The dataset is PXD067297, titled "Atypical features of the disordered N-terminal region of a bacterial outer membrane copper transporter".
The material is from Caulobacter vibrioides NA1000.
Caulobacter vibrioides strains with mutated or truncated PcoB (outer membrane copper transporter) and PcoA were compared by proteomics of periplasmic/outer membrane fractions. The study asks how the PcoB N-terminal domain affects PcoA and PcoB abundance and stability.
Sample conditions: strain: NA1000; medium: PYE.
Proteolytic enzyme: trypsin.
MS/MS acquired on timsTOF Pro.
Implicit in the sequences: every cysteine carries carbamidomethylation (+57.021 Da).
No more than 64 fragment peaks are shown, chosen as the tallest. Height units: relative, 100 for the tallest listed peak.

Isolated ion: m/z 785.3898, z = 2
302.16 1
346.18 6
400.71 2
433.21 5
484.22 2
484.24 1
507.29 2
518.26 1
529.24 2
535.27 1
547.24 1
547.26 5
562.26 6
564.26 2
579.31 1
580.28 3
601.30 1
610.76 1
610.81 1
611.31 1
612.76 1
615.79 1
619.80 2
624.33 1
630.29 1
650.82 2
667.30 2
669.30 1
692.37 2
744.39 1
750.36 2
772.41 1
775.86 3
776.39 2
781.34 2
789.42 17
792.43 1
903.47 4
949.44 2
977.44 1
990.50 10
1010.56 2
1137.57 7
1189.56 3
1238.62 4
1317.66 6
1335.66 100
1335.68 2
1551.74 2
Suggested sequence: AYPTFSNPANFNVK, probability 0.99
Formula: C73H104N18O21 | Theoretical neutral mass: 1568.7623 Da | Backbone bonds with an ion: 9 of 13 | Order not shown by the fragments: A1-Y2, F11-K14
Fragment annotation: 1335.66 is y12, 789.42 is y7, 990.50 is y9, 1137.57 is y10, 346.18 is int PTF, 562.26 is b5-H2O, 1317.66 is y12-H2O, 433.21 is b4, 903.47 is y8, 1238.62 is y11, 580.28 is b5, 507.29 is y4, 692.37 is y6, 781.34 is b7, 949.44 is b9, 776.39 is precursor-H2O²⁺, 619.80 is y11²⁺, 667.30 is b6, 611.31 is y11-NH3²⁺, 610.81 is y11-H2O²⁺, 772.41 is y7-NH3